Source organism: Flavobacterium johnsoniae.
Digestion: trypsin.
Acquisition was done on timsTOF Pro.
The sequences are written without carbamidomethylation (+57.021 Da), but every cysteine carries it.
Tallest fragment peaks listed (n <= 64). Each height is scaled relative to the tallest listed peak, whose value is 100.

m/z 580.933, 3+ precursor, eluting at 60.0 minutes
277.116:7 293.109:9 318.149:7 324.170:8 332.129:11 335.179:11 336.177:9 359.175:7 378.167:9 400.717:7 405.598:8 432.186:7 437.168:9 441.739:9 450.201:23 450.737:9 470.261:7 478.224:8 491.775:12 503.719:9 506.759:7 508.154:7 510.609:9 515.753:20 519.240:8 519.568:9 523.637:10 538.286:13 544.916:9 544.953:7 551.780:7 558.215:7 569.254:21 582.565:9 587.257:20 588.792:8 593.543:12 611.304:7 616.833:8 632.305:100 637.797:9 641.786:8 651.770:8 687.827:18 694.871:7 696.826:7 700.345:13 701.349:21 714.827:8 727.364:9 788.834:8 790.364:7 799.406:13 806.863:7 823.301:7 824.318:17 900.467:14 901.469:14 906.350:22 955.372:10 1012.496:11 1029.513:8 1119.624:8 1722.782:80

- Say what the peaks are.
  335.18 is y3 +GMK | 450.20 is y4 +N[+0.9840] | 587.26 is y5 +H | 700.35 is y6 +L | 799.41 is y7 +V | 900.47 is y8 +T | 450.74 is y8^2 | 1029.51 is y9 +E | 588.79 is y10^2 +F | 632.31 is y11^2 +S | 696.83 is y12^2 +E | 519.24 is y13^3 +Y | 806.86 is y14^2 +G | 318.15 is y3-NH3 | 1012.50 is y9-NH3 | 687.83 is y12-H2O^2 | 332.13 is b3-NH3 | 824.32 is b7-NH3 | 637.80 is b11-NH3^2 | 788.83 is b14-H2O^2 | 378.17 is int. FET | 437.17 is int. GYES | 901.47 is y8 iso1

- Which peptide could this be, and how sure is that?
  QGYESFETVLHN[+0.9840]GMK [confident]